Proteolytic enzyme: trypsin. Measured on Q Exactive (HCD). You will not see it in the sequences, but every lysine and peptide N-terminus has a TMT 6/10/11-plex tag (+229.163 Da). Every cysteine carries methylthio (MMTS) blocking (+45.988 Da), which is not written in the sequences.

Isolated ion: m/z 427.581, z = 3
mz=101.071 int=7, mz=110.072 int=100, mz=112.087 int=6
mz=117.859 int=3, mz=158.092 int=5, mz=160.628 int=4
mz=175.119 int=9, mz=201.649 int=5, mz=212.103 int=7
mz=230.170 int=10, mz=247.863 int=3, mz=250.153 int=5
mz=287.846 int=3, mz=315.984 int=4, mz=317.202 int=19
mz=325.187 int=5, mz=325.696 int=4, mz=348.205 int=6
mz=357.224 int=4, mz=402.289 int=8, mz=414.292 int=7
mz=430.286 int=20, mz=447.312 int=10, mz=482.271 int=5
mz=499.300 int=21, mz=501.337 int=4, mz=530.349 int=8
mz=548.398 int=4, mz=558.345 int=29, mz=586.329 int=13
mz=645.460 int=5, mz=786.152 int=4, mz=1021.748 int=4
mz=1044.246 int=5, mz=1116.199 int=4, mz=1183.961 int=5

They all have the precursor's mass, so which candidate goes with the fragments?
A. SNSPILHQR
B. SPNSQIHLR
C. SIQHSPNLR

SIQHSPNLR (C).

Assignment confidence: 99%
Labelled peaks: 101.071 Imm-Q; 110.072 Imm-H; 112.087 Imm-R-NH3; 158.092 y1-NH3; 175.119 y1; 212.103 PN internal; 230.170 cleaved tag; 250.153 y4 2+; 317.202 b1; 325.187 PNL internal; 348.205 b4 2+; 402.289 a2; 430.286 b2; 482.271 y4-NH3; 499.300 y4; 530.349 a3; 558.345 b3; 586.329 y5